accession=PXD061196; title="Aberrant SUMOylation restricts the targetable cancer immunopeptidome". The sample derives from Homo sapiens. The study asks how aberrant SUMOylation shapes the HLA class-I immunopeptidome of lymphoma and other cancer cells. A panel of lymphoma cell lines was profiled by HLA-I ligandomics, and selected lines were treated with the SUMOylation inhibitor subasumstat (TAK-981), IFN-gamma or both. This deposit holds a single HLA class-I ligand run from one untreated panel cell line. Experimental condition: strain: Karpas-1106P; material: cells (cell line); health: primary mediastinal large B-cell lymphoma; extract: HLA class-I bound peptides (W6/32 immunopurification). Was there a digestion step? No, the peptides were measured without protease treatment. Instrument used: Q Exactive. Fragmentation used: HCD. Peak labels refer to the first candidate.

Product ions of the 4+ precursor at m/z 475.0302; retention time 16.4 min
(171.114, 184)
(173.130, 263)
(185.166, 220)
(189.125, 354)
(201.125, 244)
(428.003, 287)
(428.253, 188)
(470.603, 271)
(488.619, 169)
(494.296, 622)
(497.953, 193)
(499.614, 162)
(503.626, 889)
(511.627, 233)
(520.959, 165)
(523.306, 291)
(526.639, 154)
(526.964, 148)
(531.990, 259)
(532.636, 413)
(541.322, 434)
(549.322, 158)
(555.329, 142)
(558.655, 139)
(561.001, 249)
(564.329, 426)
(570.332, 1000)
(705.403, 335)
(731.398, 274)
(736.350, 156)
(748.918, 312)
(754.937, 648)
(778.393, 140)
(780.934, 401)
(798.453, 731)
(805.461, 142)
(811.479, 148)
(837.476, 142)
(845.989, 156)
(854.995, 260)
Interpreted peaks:
mz,ion
189.125,y2
705.403,b12²⁺
470.603,b12³⁺
754.937,b13²⁺
503.626,b13³⁺
811.479,b14²⁺
541.322,b14³⁺
854.995,b15²⁺
570.332,b15³⁺
171.114,y2-H2O
845.989,b15-H2O²⁺
428.253,int. QVIS
Shortlist: {"APRKGKEKKEEQVISLG": 0.90}
Molecular formula: C82H145N25O26
Monoisotopic mass: 1896.0793 Da
Precursor mass error: +6.5 ppm
Cleavages seen: 4 of 16
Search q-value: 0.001
Species: Homo sapiens